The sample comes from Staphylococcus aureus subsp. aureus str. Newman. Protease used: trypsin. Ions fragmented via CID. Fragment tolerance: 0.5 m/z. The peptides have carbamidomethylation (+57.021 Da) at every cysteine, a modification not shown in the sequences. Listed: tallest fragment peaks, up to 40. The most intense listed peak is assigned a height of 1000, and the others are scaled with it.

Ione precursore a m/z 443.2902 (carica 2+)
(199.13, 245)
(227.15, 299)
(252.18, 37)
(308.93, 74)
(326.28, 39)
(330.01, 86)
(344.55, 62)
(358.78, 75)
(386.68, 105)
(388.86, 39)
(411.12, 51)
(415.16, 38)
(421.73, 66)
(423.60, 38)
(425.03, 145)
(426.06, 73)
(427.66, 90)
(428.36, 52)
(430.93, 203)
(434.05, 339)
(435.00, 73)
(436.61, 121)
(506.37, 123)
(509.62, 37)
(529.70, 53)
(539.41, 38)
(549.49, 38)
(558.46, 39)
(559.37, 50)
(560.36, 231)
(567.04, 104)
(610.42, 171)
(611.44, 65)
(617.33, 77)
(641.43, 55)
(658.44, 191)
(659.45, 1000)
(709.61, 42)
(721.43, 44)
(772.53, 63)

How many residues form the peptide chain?
Number of residues: 8.

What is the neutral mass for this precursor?
Computed: 884.566 Da. Method: (m/z − 1.00728) × 2.

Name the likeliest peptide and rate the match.
ILVDGK(+8.01)PK(+8.01)
Assignment confidence: 98%

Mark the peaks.
199.13,a2
227.15,b2
252.18,y2
326.28,b3
386.68,y7++
428.36,y4-NH3
434.05,parent-H2O++
560.36,y5
617.33,b6-NH3
641.43,y6-H2O
659.45,y6
772.53,y7

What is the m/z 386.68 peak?
mz=386.68; ion=y7++; description=the last 7 residues (LVDGKPK), charge 2+